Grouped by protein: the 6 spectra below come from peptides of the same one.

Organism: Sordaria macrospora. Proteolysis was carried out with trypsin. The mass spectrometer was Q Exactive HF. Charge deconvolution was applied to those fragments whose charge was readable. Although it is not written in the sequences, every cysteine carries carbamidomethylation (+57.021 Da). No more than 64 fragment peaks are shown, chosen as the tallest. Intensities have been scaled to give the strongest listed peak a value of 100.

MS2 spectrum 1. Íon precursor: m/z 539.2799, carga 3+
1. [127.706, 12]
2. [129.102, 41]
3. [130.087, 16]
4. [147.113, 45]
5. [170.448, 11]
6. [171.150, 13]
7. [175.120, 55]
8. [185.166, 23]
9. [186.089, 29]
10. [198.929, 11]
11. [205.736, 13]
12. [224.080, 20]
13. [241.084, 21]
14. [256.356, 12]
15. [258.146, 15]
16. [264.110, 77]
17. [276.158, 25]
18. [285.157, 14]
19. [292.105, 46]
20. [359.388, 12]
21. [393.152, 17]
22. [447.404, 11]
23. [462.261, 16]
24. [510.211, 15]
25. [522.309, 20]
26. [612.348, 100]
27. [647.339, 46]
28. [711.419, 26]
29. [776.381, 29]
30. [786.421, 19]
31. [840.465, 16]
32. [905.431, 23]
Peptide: VLRNEVEEGQSVEK, secure
Assignments: 147.113 y1 +K, 276.158 y2 +E, 462.261 y4 +SV, 647.339 y6 +GQ, 776.381 y7 +E, 905.431 y8 +E, 612.348 b5, 711.419 b6 +V, 840.465 b7 +E, 129.102 y1-H2O, 130.087 y1-NH3, 258.146 y2-H2O, 185.166 a2, 186.089 internal-GQ

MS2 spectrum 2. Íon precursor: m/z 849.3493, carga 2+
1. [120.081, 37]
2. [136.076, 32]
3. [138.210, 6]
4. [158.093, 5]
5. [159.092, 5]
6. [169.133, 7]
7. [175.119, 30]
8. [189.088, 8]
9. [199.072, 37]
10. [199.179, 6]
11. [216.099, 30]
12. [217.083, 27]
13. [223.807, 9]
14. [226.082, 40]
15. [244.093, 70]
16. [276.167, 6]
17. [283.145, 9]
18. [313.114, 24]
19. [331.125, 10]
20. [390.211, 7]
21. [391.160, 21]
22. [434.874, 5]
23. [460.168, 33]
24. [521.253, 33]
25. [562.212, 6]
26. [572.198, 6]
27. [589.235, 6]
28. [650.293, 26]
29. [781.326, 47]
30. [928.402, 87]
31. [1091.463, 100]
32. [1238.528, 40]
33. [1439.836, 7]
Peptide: DTNEFYFMEMNTR, secure
Assignments: 175.119 y1 +R, 276.167 y2 +T, 390.211 y3 +N, 521.253 y4 +M, 650.293 y5 +E, 781.326 y6 +M, 928.402 y7 +F, 1091.463 y8 +Y, 1238.528 y9 +F, 217.083 b2 +DT, 331.125 b3 +N, 460.168 b4 +E, 158.093 y1-NH3, 199.072 b2-H2O, 313.114 b3-H2O, 189.088 a2, 216.099 internal-TN, 226.082 internal-NE-H2O, 244.093 internal-NE, 391.160 internal-NEF, 120.081 imm(F), 136.076 imm(Y)

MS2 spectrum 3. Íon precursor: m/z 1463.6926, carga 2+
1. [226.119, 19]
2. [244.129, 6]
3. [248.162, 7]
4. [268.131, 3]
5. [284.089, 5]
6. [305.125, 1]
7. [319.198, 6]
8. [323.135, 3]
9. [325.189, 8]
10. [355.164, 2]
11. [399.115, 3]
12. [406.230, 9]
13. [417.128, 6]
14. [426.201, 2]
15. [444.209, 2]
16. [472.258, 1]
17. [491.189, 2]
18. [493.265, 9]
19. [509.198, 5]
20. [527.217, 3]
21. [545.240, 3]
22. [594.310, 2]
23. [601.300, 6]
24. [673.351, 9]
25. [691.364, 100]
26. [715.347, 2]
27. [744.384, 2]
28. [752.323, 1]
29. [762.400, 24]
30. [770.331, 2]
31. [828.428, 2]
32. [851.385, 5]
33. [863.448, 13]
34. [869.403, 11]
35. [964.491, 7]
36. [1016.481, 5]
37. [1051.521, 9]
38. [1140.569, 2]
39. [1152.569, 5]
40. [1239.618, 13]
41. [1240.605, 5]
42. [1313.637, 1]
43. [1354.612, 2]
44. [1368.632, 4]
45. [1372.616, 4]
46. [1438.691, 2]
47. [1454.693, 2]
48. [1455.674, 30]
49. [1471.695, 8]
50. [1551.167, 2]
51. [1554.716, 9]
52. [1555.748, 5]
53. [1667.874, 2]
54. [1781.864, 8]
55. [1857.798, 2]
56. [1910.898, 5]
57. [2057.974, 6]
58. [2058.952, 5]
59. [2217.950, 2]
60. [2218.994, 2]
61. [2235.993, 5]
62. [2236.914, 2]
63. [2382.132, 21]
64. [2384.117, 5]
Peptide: EGDDKPQVFENIVSESTSTTAPTSSATK, secure
Assignments: 248.162 y2 +TK, 319.198 y3 +A, 406.230 y4 +S, 493.265 y5 +S, 594.310 y6 +T, 691.364 y7 +P, 762.400 y8 +A, 863.448 y9 +T, 964.491 y10 +T, 1051.521 y11 +S, 1152.569 y12 +T, 1239.618 y13 +S, 1368.632 y14 +E, 1455.674 y15 +S, 1781.864 y18 +NIV, 1910.898 y19 +E, 2057.974 y20 +F, 2382.132 y23 +PQV, 417.128 b4, 770.331 b7 +KPQ, 869.403 b8 +V, 1016.481 b9 +F, 1372.616 b12 +ENI, 1471.695 b13 +V, 2235.993 b21, 673.351 y7-H2O, 744.384 y8-H2O, 284.089 b3-H2O, 399.115 b4-H2O, 527.217 b5-H2O, 752.323 b7-H2O, 851.385 b8-H2O, 1354.612 b12-H2O, 2218.994 b21-NH3, 1454.693 prec-H2O++, 226.119 internal-PQ, 244.129 internal-DK, 325.189 internal-PQV, 444.209 internal-PTSSA, 472.258 internal-PQVF, 601.300 internal-PQVFE

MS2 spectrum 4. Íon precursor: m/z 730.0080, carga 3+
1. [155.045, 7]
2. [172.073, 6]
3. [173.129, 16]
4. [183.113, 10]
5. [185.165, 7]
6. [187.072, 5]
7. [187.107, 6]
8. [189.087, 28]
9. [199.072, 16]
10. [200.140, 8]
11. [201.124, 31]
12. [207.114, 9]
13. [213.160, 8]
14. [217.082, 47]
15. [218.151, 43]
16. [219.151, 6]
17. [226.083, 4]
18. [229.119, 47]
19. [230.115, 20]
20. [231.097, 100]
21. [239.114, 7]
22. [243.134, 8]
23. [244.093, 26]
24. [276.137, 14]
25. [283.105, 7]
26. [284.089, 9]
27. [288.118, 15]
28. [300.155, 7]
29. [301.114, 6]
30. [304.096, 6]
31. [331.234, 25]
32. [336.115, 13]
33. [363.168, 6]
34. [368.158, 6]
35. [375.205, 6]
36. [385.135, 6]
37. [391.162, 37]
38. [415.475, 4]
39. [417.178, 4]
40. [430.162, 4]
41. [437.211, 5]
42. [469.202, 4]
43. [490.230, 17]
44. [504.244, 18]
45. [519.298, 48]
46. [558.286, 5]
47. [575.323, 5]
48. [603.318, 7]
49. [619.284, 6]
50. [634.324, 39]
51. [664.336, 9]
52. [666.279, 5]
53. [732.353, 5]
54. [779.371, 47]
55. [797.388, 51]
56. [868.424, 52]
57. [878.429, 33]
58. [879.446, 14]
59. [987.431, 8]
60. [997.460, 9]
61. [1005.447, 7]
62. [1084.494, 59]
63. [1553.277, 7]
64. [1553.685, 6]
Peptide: IDAGFVEGDTVSEAYDGMIAK, secure
Assignments: 218.151 y2 +AK, 331.234 y3 +I, 519.298 y5 +GM, 634.324 y6 +D, 797.388 y7 +Y, 868.424 y8 +A, 997.460 y9 +E, 1084.494 y10 +S, 229.119 b2 +ID, 300.155 b3 +A, 504.244 b5 +GF, 603.318 b6 +V, 732.353 b7 +E, 1005.447 b10 +GDT, 200.140 y2-H2O, 779.371 y7-H2O, 490.230 y9-H2O++, 987.431 b10-H2O, 201.124 a2, 575.323 a6, 187.072 internal-DA, 187.107 internal-VS, 189.087 internal-DT-CO, 199.072 internal-DT-H2O, 217.082 internal-DT, 244.093 internal-DAG, 276.137 internal-AGF, 288.118 internal-SEA, 304.096 internal-DGM, 375.205 internal-AGFV, 391.162 internal-DAGF, 417.178 internal-DGMI

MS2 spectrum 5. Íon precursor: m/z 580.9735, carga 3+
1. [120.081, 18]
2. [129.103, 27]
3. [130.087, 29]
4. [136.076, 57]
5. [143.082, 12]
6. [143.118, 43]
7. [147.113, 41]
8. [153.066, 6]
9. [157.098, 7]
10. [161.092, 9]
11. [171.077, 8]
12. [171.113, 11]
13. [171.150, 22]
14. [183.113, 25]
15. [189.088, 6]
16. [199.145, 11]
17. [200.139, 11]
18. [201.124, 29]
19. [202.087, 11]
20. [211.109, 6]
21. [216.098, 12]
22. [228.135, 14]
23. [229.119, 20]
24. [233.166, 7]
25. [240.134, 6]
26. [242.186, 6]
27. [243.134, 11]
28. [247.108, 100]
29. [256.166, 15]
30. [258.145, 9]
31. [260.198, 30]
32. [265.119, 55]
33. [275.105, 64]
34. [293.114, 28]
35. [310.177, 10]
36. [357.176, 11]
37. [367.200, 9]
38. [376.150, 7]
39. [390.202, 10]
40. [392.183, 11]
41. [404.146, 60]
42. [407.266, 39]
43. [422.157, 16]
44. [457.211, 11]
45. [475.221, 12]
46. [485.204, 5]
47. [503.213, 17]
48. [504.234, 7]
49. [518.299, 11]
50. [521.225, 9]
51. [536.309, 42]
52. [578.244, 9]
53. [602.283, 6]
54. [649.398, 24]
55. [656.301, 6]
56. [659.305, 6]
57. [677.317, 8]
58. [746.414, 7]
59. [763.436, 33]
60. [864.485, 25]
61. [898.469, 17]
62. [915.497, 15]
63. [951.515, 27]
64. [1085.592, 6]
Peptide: EYEVVGLSTNIEFLK, secure
Assignments: 147.113 y1 +K, 260.198 y2 +L, 407.266 y3 +F, 536.309 y4 +E, 649.398 y5 +I, 763.436 y6 +N, 864.485 y7 +T, 951.515 y8 +S, 293.114 b2 +EY, 422.157 b3 +E, 521.225 b4 +V, 677.317 b6 +VG, 129.103 y1-H2O, 130.087 y1-NH3, 242.186 y2-H2O, 518.299 y4-H2O, 746.414 y6-NH3, 275.105 b2-H2O, 404.146 b3-H2O, 503.213 b4-H2O, 602.283 b5-H2O, 659.305 b6-H2O, 265.119 a2, 143.118 internal-GL-CO, 157.098 internal-VG, 161.092 internal-ST-CO, 171.077 internal-ST-H2O, 171.113 internal-GL, 171.150 internal-VV-CO, 183.113 internal-LS-H2O, 189.088 internal-ST, 199.145 internal-VV, 200.139 internal-NI-CO, 201.124 internal-LS, 211.109 internal-EV-H2O, 216.098 internal-TN, 228.135 internal-NI, 229.119 internal-EV, 240.134 internal-GLS-H2O, 243.134 internal-IE, 256.166 internal-VVG, 258.145 internal-GLS, 357.176 internal-NIE, 390.202 internal-IEF, 392.183 internal-YEV, 120.081 imm(F), 136.076 imm(Y)

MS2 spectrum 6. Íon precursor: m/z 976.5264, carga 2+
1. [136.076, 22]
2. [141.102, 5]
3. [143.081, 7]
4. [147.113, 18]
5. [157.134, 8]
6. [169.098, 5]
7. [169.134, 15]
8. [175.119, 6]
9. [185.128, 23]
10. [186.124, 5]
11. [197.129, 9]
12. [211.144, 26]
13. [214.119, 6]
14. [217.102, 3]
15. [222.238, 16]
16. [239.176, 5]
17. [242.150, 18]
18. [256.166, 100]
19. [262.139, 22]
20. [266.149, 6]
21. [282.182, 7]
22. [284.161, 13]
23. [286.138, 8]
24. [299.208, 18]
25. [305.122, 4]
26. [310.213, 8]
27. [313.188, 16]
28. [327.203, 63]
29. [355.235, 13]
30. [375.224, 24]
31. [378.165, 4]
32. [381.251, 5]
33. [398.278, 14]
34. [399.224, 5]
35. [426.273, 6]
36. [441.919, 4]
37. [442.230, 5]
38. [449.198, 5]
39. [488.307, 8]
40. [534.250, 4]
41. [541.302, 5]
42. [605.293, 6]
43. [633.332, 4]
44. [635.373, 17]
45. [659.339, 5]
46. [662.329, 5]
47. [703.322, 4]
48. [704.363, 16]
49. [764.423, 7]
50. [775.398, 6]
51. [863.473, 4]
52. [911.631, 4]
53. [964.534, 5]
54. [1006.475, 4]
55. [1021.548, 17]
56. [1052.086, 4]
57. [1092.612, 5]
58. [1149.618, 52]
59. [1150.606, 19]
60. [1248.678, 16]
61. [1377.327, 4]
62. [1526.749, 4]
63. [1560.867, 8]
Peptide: AALAVDYVGAGTVEFILDK, secure
Assignments: 147.113 y1 +K, 262.139 y2 +D, 375.224 y3 +L, 488.307 y4 +I, 635.373 y5 +F, 764.423 y6 +E, 863.473 y7 +V, 964.534 y8 +T, 1021.548 y9 +G, 1092.612 y10 +A, 1149.618 y11 +G, 1248.678 y12 +V, 1526.749 y14 +DY, 143.081 b2 +AA, 256.166 b3 +L, 327.203 b4 +A, 426.273 b5 +V, 541.302 b6 +D, 704.363 b7 +Y, 299.208 a4, 398.278 a5, 157.134 internal-AL-CO, 185.128 internal-AL, 286.138 internal-AVD, 355.235 internal-ALAV, 378.165 internal-VDY, 399.224 internal-LAVD, 136.076 imm(Y)

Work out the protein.
Uncharacterized protein (SMACR_01282, A0A8S8ZXI4).

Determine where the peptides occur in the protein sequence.
AALAVDYVGAGTVEFILDK (312-330), DTNEFYFMEMNTR (331-343), IDAGFVEGDTVSEAYDGMIAK (424-444), EYEVVGLSTNIEFLK (465-479), EGDDKPQVFENIVSESTSTTAPTSSATK (586-613), VLRNEVEEGQSVEK (679-692).

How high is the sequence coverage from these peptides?
The sequence coverage is 110 of 743 residues, equal to 15%.